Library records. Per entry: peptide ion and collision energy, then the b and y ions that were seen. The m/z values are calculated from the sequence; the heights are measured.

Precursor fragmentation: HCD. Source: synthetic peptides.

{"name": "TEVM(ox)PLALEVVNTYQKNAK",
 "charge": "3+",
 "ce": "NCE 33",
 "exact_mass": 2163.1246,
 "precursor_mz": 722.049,
 "msms": [[231.0975, 100, "b2"], [844.4725, 73, "y15 2+"], [330.1660, 40, "b3"], [966.5003, 36, "y8"], [1065.5687, 26, "y9"], [1164.6372, 17, "y10"], [739.4041, 16, "y13 2+"], [1293.6797, 16, "y11"], [460.2878, 14, "y4"], [852.4574, 13, "y7"], [332.1928, 12, "y3"], [751.4097, 12, "y6"], [477.2014, 11, "b4"], [1406.7638, 10, "y12"], [588.3464, 9, "y5"], [703.8856, 8, "y12 2+"], [917.9902, 8, "y16 2+"], [147.1128, 7, "y1"], [483.7538, 6, "y8 2+"], [795.9461, 6, "y14 2+"], [1477.8009, 6, "y13"], [218.1499, 5, "y2"], [647.3435, 4, "y11 2+"], [758.3753, 4, "b7"], [1000.5020, 4, "b9"], [533.2880, 3, "y9 2+"], [582.8222, 3, "y10 2+"], [687.3382, 1, "b6"]]}

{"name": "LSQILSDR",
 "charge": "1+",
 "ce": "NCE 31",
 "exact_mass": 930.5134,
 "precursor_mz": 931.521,
 "msms": [[175.1190, 100, "y1"], [329.1819, 42, "b3"], [442.2660, 36, "b4"], [555.3501, 10, "b5"], [290.1459, 9, "y2"], [377.1779, 8, "y3"], [490.2620, 8, "y4"]]}

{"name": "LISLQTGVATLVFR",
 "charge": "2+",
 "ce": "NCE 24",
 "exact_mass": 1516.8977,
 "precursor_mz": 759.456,
 "msms": [[963.5622, 100, "y9"], [862.5145, 78, "y8"], [1091.6207, 69, "y10"], [1291.7368, 53, "y12"], [706.4246, 51, "y6"], [227.1754, 33, "b2"], [314.2074, 30, "b3"], [635.3875, 22, "y5"], [322.1874, 18, "y2"], [555.3501, 18, "b5"], [646.3721, 18, "y12 2+"], [805.4930, 17, "y7"], [546.3140, 15, "y10 2+"], [656.3978, 15, "b6"], [421.2558, 14, "y3"], [1204.7048, 12, "y11"], [534.3398, 11, "y4"], [427.2915, 10, "b4"], [812.4876, 10, "b8"], [175.1190, 7, "y1"], [883.5247, 6, "b9"], [602.8561, 5, "y11 2+"], [702.9141, 5, "y13 2+"], [713.4192, 5, "b7"], [1196.7249, 3, "b12"], [984.5724, 2, "b10"]]}